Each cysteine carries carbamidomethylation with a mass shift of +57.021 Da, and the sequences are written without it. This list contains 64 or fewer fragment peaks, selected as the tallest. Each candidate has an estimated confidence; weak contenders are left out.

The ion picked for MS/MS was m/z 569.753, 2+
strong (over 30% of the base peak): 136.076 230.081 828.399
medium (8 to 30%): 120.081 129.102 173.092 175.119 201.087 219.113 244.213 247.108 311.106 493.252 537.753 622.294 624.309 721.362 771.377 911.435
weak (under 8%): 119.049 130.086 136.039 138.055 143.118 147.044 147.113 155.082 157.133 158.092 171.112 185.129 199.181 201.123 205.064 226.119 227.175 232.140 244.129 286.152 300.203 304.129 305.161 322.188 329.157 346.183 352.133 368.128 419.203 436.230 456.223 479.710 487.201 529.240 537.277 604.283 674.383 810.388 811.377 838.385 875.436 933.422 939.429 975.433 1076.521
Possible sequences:
1. YM[Oxidation]GFSTNFR (confident)
PTMs: oxidation on M2 | Formula: C51H71N13O15S | Calculated monoisotopic mass: 1137.4913 Da | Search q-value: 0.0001
What each peak is: imm F 120.081; imm Y 136.076; y1-17 158.092; y1 175.119; internal-M[Oxidation]G 205.064; b2-64 247.108; b3-64 304.129; y2-17 305.161; b2 311.106; y2 322.188; internal-M[Oxidation]GF 352.133; b3 368.128; y3-17 419.203; y3 436.230; y8-17^2 479.710; y4 537.277; parent-64^2 537.753; y5 624.309; y6 771.377; y7-18 810.388; y7-17 811.377; y7 828.399; y8-64 911.435; y8 975.433

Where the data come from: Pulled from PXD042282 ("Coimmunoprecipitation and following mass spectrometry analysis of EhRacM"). Organism: Entamoeba histolytica HM-1:IMSS. DSP crosslinking, anti-HA agarose immunoprecipitation, HA-peptide elution; SP3 cleanup, reduction/alkylation, on-bead trypsin digestion; nanoLC C18 reverse-phase, Orbitrap Fusion Lumos DDA with HCD; Mascot/Scaffold search. Experimental condition: strain: HM-1:IMSS; material: trophozoites; genotype: empty vector (pEhEx-HA mock); treatment: DSP crosslinking; medium: BIS medium; extract: anti-HA co-immunoprecipitation eluate. Digestion: trypsin. Recorded on Orbitrap Fusion Lumos.